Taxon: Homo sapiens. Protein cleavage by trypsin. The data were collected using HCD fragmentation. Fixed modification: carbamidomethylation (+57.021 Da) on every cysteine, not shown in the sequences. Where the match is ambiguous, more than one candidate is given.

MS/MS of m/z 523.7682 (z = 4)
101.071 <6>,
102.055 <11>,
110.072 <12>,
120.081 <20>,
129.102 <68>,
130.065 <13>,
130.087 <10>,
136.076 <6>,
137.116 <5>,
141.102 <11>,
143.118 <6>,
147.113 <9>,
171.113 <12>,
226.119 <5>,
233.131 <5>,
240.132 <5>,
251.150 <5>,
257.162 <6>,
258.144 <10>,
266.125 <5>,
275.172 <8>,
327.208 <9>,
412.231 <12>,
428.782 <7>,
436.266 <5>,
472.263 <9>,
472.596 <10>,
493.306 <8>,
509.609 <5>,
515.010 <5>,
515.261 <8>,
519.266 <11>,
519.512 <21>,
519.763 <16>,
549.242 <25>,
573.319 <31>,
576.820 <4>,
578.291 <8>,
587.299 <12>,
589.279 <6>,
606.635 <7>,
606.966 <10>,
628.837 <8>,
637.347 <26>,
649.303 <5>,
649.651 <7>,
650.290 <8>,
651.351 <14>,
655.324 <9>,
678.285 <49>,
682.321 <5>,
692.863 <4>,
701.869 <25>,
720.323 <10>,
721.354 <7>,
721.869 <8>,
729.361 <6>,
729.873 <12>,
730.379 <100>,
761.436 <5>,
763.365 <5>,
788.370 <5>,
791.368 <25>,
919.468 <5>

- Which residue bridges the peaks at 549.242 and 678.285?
  The gap equals 129.043 and corresponds to glutamate (E), which has a residue mass of 129.043.

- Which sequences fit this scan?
  NRYDEIKEEFDKLHQK (very strong, 99%)

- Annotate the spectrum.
  101.071: immonium Q; 102.055: immonium E; 110.072: immonium H; 120.081: immonium F; 129.102: y1-H2O; 130.087: y1-NH3; 136.076: immonium Y; 147.113: y1; 257.162: y2-H2O; 258.144: y2-NH3; 275.172: y2; 327.208: y5^2+; 412.231: y3; 472.263: y11^3+; 472.596: y11^3+ M+1; 519.266: precursor-H2O^4+; 519.512: precursor-NH3^4+; 519.763: precursor-NH3^4+ M+1; 549.242: b4; 578.291: y9-H2O^2+; 587.299: y9^2+; 589.279: b9^2+; 606.635: b14^3+; 606.966: b14^3+ M+1; 650.290: a5; 651.351: y10^2+; 678.285: b5; 720.323: b11^2+; 791.368: b6; 919.468: b7

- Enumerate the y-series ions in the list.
  y1, y2, y3, y5, y9, y10 and y11.